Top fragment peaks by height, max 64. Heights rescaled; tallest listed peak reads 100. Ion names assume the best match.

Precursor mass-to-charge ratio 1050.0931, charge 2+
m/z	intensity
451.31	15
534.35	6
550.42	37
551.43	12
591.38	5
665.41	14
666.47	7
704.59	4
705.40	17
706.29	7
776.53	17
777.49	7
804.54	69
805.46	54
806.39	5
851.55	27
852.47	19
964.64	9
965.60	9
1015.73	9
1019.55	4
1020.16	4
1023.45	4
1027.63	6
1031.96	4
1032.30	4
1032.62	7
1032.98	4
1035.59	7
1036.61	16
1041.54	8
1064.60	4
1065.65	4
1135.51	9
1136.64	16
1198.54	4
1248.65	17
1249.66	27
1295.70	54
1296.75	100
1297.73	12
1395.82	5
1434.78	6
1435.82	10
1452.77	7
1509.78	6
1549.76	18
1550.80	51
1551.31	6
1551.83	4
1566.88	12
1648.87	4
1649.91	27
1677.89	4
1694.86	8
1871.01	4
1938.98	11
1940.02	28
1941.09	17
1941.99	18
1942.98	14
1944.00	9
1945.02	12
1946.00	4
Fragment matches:
451.31,y1+
534.35,b2+
550.42,y2+
551.43,y2+ isotope
591.38,b3+
665.41,y3+
666.47,y3+ isotope
705.40,b5+
706.29,b5+ isotope
776.53,a6+
804.54,b6+
851.55,y4+
852.47,y4+ isotope
964.64,y5+
1035.59,y6+
1036.61,a8+
1064.60,b8+
1135.51,b9+
1198.54,y7+
1248.65,b10+
1295.70,y8+
1549.76,b12+
1648.87,b13+
Putative peptide: (tmtpro)-TQGGGVPYAIWDVK(tmtpro), probability 99%
Modified residues: a TMTpro tag on the N-terminus and a TMTpro tag on K14; Molecular formula: C85[13C]14H153N19[15N]4O26; Precursor error: +0.4 ppm; Share of listed intensity explained: 41%; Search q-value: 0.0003; Order not shown by the fragments: T1-Q2

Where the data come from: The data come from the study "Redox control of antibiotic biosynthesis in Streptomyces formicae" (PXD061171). Biological source: Streptomyces formicae. Enzyme used for proteolysis: trypsin. Mass spectrometer Orbitrap Eclipse, fragmentation CID. Fragment masses are of low resolution, good to about 0.5 m/z.